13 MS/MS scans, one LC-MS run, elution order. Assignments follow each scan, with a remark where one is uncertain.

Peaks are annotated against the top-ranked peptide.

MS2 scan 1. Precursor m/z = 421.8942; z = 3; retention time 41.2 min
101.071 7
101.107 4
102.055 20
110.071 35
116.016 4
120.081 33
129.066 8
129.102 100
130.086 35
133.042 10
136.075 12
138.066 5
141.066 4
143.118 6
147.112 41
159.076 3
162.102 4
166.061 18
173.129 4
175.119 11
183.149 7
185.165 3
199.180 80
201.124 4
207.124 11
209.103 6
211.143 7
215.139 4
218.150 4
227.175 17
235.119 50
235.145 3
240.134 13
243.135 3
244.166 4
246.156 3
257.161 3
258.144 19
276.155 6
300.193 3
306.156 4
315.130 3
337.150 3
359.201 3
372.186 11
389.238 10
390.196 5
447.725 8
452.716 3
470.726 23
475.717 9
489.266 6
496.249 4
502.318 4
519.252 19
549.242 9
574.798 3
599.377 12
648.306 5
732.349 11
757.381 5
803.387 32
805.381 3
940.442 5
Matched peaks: y1 +K 147.112; y3 +S[Formyl]Q 390.196; y4 +V 489.266; y6 +NE 732.349; y7 +A 803.387; y8 +H 940.442; y8^2+ 470.726; y9^2+ +P 519.252; b2 +LL 227.175; y1-H2O 129.102; y1-NH3 130.086; y2-H2O 257.161; y2-NH3 258.144; y3-H2O 372.186; a2 199.180; LP-CO internal 183.149; PH-CO internal 207.124; HA internal 209.103; LP internal 211.143; PH internal 235.119; PHA internal 306.156; ANE internal 315.130; PHANE internal 549.242; PHANEV internal 648.306; Q immonium 101.071; K immonium 101.107; E immonium 102.055; H immonium 110.071
Call: LLPHANEVS[Formyl]QK
Confidence in the match: 90%

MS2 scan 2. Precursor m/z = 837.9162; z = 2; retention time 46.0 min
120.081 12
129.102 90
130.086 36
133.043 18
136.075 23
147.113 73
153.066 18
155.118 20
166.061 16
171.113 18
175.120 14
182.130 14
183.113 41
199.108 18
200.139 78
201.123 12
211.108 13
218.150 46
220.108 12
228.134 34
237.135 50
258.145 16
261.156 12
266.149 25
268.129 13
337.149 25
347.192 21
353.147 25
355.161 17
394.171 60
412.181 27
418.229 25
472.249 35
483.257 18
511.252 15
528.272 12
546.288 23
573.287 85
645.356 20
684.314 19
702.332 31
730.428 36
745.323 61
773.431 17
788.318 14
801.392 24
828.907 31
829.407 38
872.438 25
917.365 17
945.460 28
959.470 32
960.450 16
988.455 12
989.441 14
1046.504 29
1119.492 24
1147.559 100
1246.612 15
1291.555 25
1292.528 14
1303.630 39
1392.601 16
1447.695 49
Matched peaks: y1 +K 147.113; y2 +A 218.150; y3 +E 347.192; y4 +A 418.229; y5 +Q 546.288; y6 +V 645.356; y8 +D[Carbamidomethyl]Q 945.460; y9 +T 1046.504; y10 +T 1147.559; y11 +V 1246.612; y14 +GSG 1447.695; b2 +QV 228.134; b6 528.272; y1-H2O 129.102; y1-NH3 130.086; y2-NH3 201.123; b2-NH3 211.108; b3-NH3 268.129; b4-NH3 355.161; b5-NH3 412.181; b6-NH3 511.252; a2 200.139; precursor-H2O^2+ 828.907; precursor-NH3^2+ 829.407; GVT internal 258.145
Call: QVGSGVTTD[Carbamidomethyl]QVQAEAK
Confidence in the match: 75%

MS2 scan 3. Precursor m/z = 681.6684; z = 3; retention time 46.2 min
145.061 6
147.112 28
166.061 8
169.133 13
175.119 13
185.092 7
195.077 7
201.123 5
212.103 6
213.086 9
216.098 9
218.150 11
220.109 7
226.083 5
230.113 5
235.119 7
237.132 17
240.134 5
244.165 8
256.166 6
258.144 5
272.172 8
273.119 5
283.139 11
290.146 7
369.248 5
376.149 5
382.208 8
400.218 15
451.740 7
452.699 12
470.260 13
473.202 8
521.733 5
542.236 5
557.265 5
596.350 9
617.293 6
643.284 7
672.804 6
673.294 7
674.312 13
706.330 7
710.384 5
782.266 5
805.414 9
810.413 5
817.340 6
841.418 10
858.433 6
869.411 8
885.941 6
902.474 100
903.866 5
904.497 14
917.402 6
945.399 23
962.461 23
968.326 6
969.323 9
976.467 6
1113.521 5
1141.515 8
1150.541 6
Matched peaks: y1 +K 147.112; y7 805.414; y8 +P 902.474; y8^2+ 451.740; y15^2+ 885.941; b2 +SG 145.061; b3 +Q 273.119; b7 817.340; b8 +Q 945.399; b8^2+ 473.202; b9^2+ +P 521.733; b10 +V 1141.515; a8 917.402; a10 1113.521; PGQ internal 283.139; VPGQ internal 382.208; PGQQM internal 542.236; PGQQMT internal 643.284
Call: SGQSED[Carbamidomethyl]RQPVPGQQMTLK
Confidence in the match: 20%
Could also be: SGQSE[Carbamidomethyl]DRQPVPGQQMTLK 20%

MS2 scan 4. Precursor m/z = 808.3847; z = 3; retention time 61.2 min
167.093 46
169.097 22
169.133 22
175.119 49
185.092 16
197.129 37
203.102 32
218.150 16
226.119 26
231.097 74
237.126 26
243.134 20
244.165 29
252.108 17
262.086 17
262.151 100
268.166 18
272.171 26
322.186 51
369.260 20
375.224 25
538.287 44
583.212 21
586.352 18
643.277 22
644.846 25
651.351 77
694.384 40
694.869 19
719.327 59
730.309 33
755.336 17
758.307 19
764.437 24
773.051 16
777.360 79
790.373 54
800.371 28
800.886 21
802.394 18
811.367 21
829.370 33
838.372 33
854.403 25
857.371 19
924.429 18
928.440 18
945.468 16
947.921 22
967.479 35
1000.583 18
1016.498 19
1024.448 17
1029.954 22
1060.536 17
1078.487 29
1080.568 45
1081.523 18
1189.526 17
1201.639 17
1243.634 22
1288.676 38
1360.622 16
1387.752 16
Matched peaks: y1 +R 175.119; y2 +S 262.151; y5 +HED 643.277; y6 +S 730.309; y7 +V 829.370; y8 +V 928.440; y10 +TC[Carbamidomethyl] 1189.526; y14^2+ 811.367; y18^2+ 1029.954; y19^2+ +P 1078.487; y19^3+ 719.327; b2 +VP 197.129; b3 +A 268.166; a2 169.133
Call: VPAPPS[Formyl]PQPATYTC[Carbamidomethyl]VVSHEDSR
Confidence in the match: 80%

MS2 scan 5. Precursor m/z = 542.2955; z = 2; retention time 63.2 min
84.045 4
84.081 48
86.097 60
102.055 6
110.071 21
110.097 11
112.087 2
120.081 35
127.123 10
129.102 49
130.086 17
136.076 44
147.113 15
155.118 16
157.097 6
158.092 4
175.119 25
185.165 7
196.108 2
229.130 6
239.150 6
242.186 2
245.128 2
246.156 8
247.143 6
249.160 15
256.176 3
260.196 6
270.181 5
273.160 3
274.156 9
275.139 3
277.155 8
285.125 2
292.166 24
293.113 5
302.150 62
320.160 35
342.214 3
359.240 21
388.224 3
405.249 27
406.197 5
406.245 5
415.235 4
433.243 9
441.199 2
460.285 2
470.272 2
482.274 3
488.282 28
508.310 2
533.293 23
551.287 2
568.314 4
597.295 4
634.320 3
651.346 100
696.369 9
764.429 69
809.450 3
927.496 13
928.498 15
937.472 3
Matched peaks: y1 +R 175.119; y2 +A 246.156; y3 +I 359.240; y4 +E 488.282; y5 +Y 651.346; y6 +L 764.429; y7 +Y 927.496; b1 +[Formyl]-K 157.097; b2 +Y 320.160; b3 +L 433.243; y1-NH3 158.092; y2-NH3 229.130; y3-NH3 342.214; y4-H2O 470.272; y5-NH3 634.320; b2-H2O 302.150; b3-H2O 415.235; a1 129.102; a2 292.166; a3 405.249; precursor-H2O^2+ 533.293; YL-CO internal 249.160; YL internal 277.155; YE internal 293.113; LYE internal 406.197; E-H2O immonium 84.045; K-NH3 immonium 84.081; L/I immonium 86.097; E immonium 102.055; R-NH3 immonium 112.087; Y immonium 136.076
Call: [Formyl]-KYLYEIAR
Confidence in the match: 60%
Could also be: K[Formyl]YLYEIAR 30%

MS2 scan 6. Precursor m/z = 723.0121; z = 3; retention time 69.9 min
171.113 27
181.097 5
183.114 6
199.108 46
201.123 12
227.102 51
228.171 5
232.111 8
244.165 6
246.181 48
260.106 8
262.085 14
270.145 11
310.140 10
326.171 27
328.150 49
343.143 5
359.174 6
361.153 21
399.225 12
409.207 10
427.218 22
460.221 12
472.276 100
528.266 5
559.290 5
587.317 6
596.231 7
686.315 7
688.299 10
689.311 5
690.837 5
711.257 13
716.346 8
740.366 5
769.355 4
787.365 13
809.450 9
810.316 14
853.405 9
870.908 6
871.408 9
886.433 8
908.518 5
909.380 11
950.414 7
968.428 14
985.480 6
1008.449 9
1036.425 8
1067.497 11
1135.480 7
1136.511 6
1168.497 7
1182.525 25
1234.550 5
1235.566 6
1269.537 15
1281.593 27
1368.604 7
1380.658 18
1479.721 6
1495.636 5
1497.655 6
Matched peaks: y2 +VK 246.181; y4 +PE 472.276; y6 +ED 716.346; y7 +H 853.405; y8 +S[Formyl] 968.428; y9 +V 1067.497; y10 +D 1182.525; y11 +V 1281.593; y12 +V 1380.658; y12^2+ 690.837; y13 +V 1479.721; y13^2+ 740.366; y15^2+ +TC[Carbamidomethyl] 870.908; b2 +TP 199.108; b3 +E 328.150; b4 +V 427.218; b5 +T 528.266; b6 +C[Carbamidomethyl] 688.299; b7 +V 787.365; b8 +V 886.433; y2-H2O 228.171; y8-H2O 950.414; b2-H2O 181.097; b3-H2O 310.140; b4-H2O 409.207; b7-H2O 769.355; a2 171.113; a4 399.225; VT-H2O internal 183.114; VT internal 201.123; PE internal 227.102; C[Carbamidomethyl]V-CO internal 232.111; C[Carbamidomethyl]V internal 260.106; TC[Carbamidomethyl] internal 262.085; PEV internal 326.171; VTC[Carbamidomethyl]-H2O internal 343.143; C[Carbamidomethyl]VV internal 359.174; VTC[Carbamidomethyl] internal 361.153; VTC[Carbamidomethyl]V internal 460.221; PEVTC[Carbamidomethyl]V internal 686.315; y15^2+ 13C 871.408
Call: TPEVTC[Carbamidomethyl]VVVDVS[Formyl]HEDPEVK
Confidence in the match: 90%

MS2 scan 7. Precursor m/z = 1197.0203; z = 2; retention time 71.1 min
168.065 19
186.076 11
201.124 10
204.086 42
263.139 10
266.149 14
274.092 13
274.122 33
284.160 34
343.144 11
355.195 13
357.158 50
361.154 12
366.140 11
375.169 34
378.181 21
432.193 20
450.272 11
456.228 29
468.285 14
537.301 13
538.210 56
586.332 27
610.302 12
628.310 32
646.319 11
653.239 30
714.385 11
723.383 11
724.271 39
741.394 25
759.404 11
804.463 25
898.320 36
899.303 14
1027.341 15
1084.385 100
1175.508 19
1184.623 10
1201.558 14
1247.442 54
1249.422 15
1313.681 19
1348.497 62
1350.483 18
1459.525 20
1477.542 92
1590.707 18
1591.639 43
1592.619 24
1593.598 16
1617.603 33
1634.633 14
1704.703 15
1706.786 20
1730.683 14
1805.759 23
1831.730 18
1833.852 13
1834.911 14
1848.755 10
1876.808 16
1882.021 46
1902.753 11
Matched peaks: y3 +C[Carbamidomethyl]AK 378.181; y4 +C[Carbamidomethyl] 538.210; y5 +D 653.239; y6 +A 724.271; y13 1634.633; y15 +TL 1848.755; b2 +LC[Carbamidomethyl] 274.122; b3 +T 375.169; b6 +VAT 646.319; b7 +L 759.404; y2-NH3 201.124; y3-NH3 361.154; y13-NH3 1617.603; y14-NH3 1730.683; y15-NH3 1831.730; y16-NH3 1902.753; b3-H2O 357.158; b4-H2O 456.228; b6-H2O 628.310; b7-H2O 741.394; C[Carbamidomethyl]TVA internal 432.193
Call: LC[Carbamidomethyl]TVATLRET[Formyl]YGEM[Oxidation]ADC[Carbamidomethyl]C[Carbamidomethyl]AK
Confidence in the match: 35%

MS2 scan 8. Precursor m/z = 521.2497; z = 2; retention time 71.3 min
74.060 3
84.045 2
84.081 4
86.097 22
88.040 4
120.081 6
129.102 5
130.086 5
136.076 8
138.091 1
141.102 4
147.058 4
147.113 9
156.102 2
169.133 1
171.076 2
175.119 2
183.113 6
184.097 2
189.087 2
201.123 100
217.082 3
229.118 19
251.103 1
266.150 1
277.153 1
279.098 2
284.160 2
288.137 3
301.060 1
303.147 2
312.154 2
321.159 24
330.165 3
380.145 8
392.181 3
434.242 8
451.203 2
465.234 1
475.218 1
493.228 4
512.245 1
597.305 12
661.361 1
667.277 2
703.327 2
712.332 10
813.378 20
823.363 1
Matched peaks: y1 +K 147.113; y3 +WT 434.242; y6 +YES 813.378; b2 +S[Formyl]L 229.118; b3 +Y 392.181; y1-H2O 129.102; y1-NH3 130.086; a1 88.040; a2 201.123; precursor-H2O^2+ 512.245; ES-CO internal 189.087; ES internal 217.082; LY internal 277.153; YES internal 380.145; LYES internal 493.228; T immonium 74.060; E-H2O immonium 84.045; K-NH3 immonium 84.081; L/I immonium 86.097; Y immonium 136.076
Call: S[Formyl]LYESWTK
Confidence in the match: 40%
Could also be: SLYES[Formyl]WTK 25%; [Formyl]-SLYESWTK 20%

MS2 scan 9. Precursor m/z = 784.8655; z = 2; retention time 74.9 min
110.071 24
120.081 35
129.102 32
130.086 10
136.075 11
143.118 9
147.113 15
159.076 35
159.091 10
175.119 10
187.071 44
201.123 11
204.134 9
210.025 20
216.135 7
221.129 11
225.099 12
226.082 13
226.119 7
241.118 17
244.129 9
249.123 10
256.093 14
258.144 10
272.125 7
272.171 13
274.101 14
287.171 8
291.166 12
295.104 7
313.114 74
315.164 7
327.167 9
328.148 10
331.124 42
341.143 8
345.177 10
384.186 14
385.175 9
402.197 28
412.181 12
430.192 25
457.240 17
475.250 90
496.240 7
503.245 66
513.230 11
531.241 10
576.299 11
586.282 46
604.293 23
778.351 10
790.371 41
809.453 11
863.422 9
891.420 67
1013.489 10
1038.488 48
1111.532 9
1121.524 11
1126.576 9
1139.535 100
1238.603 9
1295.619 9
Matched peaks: y1 +K 147.113; y2 +G 204.134; y3 +S 291.166; y5 +PS 475.250; y6 +T[Formyl] 604.293; y7 +W 790.371; y8 +T 891.420; y9 +F 1038.488; y10 +T 1139.535; y11 +V 1238.603; y12 +G 1295.619; b2 +DA 187.071; b3 +S 274.101; b4 +G 331.124; b5 +V 430.192; b6 +T 531.241; y1-H2O 129.102; y1-NH3 130.086; y5-H2O 457.240; y6-H2O 586.282; y10-H2O 1121.524; b3-H2O 256.093; b4-H2O 313.114; b5-H2O 412.181; b6-H2O 513.230; a2 159.076; a5 402.197; a6 503.245; VT internal 201.123; TF-CO internal 221.129; SGV-H2O internal 226.119; SGV internal 244.129; TF internal 249.123; GVT internal 258.144; PSS internal 272.125; ASGV internal 315.164; SGVT internal 345.177; F immonium 120.081; W immonium 159.091
Call: DASGVTFTWT[Formyl]PSSGK
Confidence in the match: 75%
Could also be: DASGVTFTWTPS[Formyl]SGK 15%

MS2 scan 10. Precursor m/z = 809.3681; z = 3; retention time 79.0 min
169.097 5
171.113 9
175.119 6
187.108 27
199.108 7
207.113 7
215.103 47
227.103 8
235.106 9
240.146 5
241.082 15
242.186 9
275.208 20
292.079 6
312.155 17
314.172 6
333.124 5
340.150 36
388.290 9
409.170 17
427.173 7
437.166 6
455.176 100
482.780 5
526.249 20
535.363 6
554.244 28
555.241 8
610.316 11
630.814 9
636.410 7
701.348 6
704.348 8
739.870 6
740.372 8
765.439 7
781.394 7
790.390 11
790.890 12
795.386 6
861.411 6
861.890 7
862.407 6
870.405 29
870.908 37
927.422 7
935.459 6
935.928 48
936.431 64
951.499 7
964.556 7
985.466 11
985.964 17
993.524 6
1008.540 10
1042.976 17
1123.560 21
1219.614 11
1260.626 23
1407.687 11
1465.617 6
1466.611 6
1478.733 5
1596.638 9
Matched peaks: y2 +KK 275.208; y3 +L 388.290; y4 +F 535.363; y5 +T 636.410; y6 +E 765.439; y8 +NE 1008.540; y9 +D 1123.560; y10 +H 1260.626; y10^2+ 630.814; y11 +F 1407.687; y11^2+ 704.348; y12 +A 1478.733; y12^2+ 739.870; y13^2+ +T 790.390; y14^2+ +C[Carbamidomethyl] 870.405; y15^2+ +M 935.928; y16^2+ +V 985.466; y17^2+ +D 1042.976; y13-H2O^2+ 781.394; y14-H2O^2+ 861.411; y14-NH3^2+ 861.890; y15-NH3^2+ 927.422; a2 215.103; a3 314.172; C[Carbamidomethyl]TA internal 333.124; y12^2+ 13C 740.372; y13^2+ 13C 790.890; y14^2+ 13C 870.908; y15^2+ 13C 936.431; y16^2+ 13C 985.964
Call: P[Oxidation]EVDVMC[Carbamidomethyl]TAFHDNEETFLKK
Confidence in the match: 75%
Could also be: PEVDVM[Oxidation]C[Carbamidomethyl]TAFHDNEETFLKK 20%

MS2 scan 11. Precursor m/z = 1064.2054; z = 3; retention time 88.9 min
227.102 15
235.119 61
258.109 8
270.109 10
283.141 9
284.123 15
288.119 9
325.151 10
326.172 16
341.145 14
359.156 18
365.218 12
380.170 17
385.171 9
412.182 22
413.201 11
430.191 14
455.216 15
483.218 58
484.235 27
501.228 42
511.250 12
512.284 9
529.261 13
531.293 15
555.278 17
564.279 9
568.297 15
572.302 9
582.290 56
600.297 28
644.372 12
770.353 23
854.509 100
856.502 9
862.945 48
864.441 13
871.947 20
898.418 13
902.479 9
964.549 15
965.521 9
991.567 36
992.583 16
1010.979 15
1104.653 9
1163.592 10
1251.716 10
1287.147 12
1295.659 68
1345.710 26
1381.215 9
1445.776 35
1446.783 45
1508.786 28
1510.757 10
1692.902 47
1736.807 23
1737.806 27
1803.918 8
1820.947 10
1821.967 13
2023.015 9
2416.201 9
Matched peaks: y4 531.293; y5 +I 644.372; y7 +PI 854.509; y8 +H 991.567; y9 +L 1104.653; y10 +F 1251.716; y14 1692.902; y15 +Q 1820.947; y17 +SD 2023.015; y22^2+ 1295.659; b3 +GTE 288.119; b4 +A 359.156; b5 +A 430.191; b6 +A 501.228; b7 +V 600.297; y15-NH3 1803.918; y15-NH3^2+ 902.479; y22-NH3^2+ 1287.147; b3-H2O 270.109; b4-H2O 341.145; b5-H2O 412.182; b6-H2O 483.218; b7-H2O 582.290; a7 572.302; PE internal 227.102; HP internal 235.119; VPE internal 326.172; PEVE internal 455.216; PEVEL internal 568.297
Call: GTEAAAVPEVELSDQPENTFLHPIIQIDR with an M+1 precursor
Confidence in the match: 90%

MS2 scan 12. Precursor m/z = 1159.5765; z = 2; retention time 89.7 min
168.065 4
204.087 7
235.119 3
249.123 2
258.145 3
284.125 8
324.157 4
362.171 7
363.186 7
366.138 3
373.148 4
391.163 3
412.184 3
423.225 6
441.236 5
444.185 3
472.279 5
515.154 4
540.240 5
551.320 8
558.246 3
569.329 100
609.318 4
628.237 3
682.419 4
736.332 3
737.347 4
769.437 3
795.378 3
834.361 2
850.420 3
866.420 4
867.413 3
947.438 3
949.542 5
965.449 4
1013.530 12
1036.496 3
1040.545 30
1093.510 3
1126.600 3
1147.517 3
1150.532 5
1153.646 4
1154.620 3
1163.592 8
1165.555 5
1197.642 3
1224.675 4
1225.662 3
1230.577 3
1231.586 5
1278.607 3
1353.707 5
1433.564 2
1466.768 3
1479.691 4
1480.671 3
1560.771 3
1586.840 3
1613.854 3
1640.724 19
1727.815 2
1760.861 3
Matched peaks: -
Call: no reliable match

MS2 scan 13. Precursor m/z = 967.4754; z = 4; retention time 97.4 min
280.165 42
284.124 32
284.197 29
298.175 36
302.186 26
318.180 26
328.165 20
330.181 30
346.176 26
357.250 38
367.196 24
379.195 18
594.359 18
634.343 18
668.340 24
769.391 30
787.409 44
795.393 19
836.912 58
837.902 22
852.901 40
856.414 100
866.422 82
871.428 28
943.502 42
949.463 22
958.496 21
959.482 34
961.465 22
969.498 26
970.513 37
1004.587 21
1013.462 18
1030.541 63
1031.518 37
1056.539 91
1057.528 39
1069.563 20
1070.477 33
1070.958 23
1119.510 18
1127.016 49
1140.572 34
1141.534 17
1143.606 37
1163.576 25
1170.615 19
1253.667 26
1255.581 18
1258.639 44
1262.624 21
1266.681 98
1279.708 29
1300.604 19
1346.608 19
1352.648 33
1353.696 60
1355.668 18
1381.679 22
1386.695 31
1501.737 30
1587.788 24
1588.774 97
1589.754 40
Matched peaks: y3 +MTK 379.195; y6 +AFA 668.340; y7 +T 769.391; y8 +S 856.414; y9 +I 969.498; y10 +S 1056.539; y12 +PL 1266.681; y13 +S 1353.696; b18^2+ 1070.958; b31^3+ 1163.576; y21-NH3^2+ 1141.534; LSP-H2O internal 280.165; LSP internal 298.175
Call: FATTFYQHLADSK[Carboxymethyl]NDNDNIFLSPLSISTAFAMTK
Confidence in the match: 25%

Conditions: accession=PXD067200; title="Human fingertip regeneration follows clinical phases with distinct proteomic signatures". Taxonomy: Homo sapiens. Proteolysis: trypsin. Mass spectrometer: Q Exactive HF.